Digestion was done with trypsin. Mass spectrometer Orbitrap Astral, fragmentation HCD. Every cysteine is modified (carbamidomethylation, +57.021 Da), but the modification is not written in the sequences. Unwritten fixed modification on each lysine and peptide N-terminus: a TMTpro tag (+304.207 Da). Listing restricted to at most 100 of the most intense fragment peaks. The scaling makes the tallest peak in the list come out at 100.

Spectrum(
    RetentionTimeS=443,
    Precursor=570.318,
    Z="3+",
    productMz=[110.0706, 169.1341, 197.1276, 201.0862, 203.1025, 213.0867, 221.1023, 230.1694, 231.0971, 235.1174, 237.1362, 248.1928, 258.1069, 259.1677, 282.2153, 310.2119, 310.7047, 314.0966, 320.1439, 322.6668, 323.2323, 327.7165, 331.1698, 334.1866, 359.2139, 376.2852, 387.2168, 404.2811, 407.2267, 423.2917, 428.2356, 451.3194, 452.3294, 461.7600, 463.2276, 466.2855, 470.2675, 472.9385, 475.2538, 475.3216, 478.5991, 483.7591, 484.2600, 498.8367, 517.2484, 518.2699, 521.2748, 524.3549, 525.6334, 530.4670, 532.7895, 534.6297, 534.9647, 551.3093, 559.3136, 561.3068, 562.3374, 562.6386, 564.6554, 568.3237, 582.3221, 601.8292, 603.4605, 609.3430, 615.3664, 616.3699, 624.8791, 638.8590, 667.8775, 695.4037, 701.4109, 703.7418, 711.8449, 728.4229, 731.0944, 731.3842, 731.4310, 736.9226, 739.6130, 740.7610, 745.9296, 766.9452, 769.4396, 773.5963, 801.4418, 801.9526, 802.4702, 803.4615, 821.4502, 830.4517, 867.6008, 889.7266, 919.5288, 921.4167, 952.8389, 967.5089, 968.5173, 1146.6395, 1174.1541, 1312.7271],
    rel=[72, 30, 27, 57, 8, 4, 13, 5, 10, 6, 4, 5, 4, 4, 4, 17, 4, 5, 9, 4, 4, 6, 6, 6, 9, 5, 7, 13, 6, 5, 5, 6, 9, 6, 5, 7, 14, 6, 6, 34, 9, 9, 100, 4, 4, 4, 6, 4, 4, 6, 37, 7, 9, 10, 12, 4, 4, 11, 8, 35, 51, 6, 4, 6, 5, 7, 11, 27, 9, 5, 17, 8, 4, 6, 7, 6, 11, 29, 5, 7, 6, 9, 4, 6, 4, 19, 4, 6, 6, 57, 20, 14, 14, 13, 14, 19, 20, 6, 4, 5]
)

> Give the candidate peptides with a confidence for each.
VAPEEHPVLLTEA
Estimated probability: 0.99
Also possible: none close

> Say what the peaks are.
{"b6++": 484.2600, "imm H": 110.0706, "b5": 830.4517, "y2-H2O": 201.0862, "b8++": 582.3221, "b7++": 532.7895, "b2": 475.3216, "internal PV-CO": 169.1341, "b11-H2O++": 736.9226, "b9++": 638.8590, "internal PV": 197.1276, "b6 isotope": 968.5173, "b6": 967.5089, "b4": 701.4109, "internal PVL": 310.2119, "b1": 404.2811, "internal TE": 231.0971, "y3": 320.1439, "internal TE-CO": 203.1025, "b11++": 745.9296, "internal HP": 235.1174, "b6-H2O++": 475.2538, "internal HPV": 334.1866, "internal EHPV": 463.2276, "b10++": 695.4037, "internal PVLL": 423.2917, "a1": 376.2852, "internal TE-H2O": 213.0867, "b12-H2O++": 801.4418}

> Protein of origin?
Actin, cytoplasmic 2 (ACTG1, P63261), residues 96 to 108; it is shared, with other genes numbering 2.

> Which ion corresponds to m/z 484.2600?
Ion b6++ is the peak at m/z 484.2600: the first 6 residues (VAPEEH), charge 2+.

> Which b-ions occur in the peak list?
b1, b2, b4, b5, b6, b7, b8, b9, b10 and b11.

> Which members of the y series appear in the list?
y3.